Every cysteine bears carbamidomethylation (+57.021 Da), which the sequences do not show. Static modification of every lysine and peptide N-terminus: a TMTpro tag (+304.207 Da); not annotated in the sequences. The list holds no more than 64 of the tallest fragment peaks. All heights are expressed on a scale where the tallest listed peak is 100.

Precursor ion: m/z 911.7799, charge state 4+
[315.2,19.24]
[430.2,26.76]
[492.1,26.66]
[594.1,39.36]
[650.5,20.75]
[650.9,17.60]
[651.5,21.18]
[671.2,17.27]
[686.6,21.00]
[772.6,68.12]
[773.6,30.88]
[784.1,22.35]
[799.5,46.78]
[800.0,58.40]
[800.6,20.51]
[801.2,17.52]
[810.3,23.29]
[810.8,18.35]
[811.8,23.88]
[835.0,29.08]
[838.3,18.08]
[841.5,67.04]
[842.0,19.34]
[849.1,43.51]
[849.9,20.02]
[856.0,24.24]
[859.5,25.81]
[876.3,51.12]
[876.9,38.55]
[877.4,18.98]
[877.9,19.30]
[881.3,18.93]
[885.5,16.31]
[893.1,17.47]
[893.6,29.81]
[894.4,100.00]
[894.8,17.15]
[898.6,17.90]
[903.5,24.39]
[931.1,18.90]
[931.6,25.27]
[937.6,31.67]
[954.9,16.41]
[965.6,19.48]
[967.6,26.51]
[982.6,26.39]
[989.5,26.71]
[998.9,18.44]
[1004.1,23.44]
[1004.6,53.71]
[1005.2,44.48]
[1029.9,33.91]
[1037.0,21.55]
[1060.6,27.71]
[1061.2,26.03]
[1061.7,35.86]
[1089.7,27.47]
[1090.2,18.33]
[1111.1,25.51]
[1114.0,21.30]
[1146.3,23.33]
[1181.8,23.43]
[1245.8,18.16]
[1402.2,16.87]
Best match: ALVIAPLFGIAQVVYFLGIAESLLGLLQDPQA [0.90]
Mass error: -1.7 ppm
Explained intensity: 25%
Backbone bonds with an ion: 11 of 31
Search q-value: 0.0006
Protein: Mitochondrial glutamate carrier 1 (SLC25A22, Q9H936)
Residues: 292-323
Taxon: Homo sapiens
Measured neutral mass: 3643.090 Da
Order taken from the database: A1-A5, P6-L7, F8-G9, I10-V14, Y15-F16, G18-E21, S22-L24, G25-L26, L27-Q28, P30-A32
Peak annotations:
315.2 → y3
430.2 → y4
594.1 → b9++
671.2 → y6
772.6 → b5
773.6 → b5 isotope
841.5 → y8
849.1 → b14++
982.6 → b7
1004.6 → b16++
1060.6 → b17++
1245.8 → b21++
1402.2 → b24++

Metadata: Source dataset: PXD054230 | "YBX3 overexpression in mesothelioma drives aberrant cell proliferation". Source organism: Homo sapiens. The sample: material: cultured cells; extract: OOPS interface (RNA-bound proteins); mixed conditions: mesothelioma patient-derived cell lines 7T, 8T, 13T and healthy primary control cells. Proteins were proteolysed with trypsin. Spectra were acquired by CID fragmentation; the instrument was Orbitrap Fusion Lumos. Fragment m/z values are accurate only to about 0.5.